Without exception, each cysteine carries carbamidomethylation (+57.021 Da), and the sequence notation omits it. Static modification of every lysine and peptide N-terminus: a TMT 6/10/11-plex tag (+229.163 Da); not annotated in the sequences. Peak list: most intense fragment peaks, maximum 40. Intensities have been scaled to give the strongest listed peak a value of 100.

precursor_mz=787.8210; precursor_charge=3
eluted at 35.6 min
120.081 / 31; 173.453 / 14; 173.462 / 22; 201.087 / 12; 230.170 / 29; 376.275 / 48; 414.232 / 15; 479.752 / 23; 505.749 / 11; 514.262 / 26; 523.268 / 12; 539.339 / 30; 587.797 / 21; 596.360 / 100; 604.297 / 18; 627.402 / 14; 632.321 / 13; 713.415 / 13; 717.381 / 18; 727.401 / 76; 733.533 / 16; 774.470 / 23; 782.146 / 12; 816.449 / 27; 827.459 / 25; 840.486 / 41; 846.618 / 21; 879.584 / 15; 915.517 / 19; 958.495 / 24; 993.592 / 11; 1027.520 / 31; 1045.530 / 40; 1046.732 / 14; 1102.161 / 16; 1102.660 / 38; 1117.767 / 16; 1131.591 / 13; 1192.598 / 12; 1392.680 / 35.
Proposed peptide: CVDLVVSELATVIKK - secure, 99%
Modifications: only the fixed ones
Theoretical neutral mass: 2360.4321 Da
Error: +3.8 ppm
Explained intensity: 28%
Cleavages seen: 10 of 14
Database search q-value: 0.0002
Source protein: Isoform 3 of Dynamin-2 (DNM2, P50570-3)
Residues: 427-441
Protein's organism: Homo sapiens
Neutral mass: 2360.441 Da
Peak annotations: 376.275: y1, 230.170: intact tag, 816.449: b5, 846.618: y3, 915.517: b6, 717.381: b4, 604.297: b3, 1117.767: y6, 733.533: y2, 879.584: y12^2+, 1046.732: y5, 1131.591: b8, 782.146: precursor-NH3^3+, 993.592: b14^2+

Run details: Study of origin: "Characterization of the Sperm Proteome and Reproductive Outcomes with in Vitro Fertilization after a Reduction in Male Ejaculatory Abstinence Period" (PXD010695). The origin of the sample is Homo sapiens. Recorded for this sample: material: sperm from semen; clinical group: normal. Peptides were generated by digestion with trypsin. Precursors were fragmented using HCD; instrument: Orbitrap Fusion.